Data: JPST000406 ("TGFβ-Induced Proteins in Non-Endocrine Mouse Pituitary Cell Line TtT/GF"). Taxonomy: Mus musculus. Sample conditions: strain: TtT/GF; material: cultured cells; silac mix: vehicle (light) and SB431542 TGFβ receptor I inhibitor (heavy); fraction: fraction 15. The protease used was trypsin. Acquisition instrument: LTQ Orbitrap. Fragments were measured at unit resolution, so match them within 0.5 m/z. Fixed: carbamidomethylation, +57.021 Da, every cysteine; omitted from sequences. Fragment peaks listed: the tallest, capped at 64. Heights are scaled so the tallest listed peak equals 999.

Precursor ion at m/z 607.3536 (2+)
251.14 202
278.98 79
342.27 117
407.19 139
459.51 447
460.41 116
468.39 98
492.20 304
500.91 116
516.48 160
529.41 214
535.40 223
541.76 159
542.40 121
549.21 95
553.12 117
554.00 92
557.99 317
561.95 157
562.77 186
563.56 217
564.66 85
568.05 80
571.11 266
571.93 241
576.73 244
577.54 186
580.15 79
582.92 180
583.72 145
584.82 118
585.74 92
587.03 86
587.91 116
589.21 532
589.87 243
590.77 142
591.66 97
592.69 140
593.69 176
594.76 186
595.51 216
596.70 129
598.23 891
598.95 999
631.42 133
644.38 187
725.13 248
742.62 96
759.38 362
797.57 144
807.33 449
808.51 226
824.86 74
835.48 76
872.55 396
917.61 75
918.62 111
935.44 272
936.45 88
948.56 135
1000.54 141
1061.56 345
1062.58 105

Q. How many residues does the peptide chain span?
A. Residues: 10.

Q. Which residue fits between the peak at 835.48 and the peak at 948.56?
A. The gap equals 113.08 and corresponds to leucine or isoleucine (L/I), which has a residue mass of 113.08.

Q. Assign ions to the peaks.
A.
516.48,y4
631.42,y5 +D
759.38,y6 +Q
872.55,y7 +I
1000.54,y8 +Q
500.91,y8^2
557.99,y9^2 +N
342.27,b3 +VNQ
835.48,b7
948.56,b8 +L
1061.56,b9 +L
598.23,parent-H2O^2
1062.58,b9 iso1

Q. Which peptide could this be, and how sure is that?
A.
#1 VNQIQDHLLK[Label:13C(6)], probability 99%

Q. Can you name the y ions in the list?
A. y4, y5, y6, y7, y8 and y9.

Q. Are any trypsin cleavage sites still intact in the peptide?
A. No missed cleavages.

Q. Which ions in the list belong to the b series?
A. b3, b7, b8 and b9.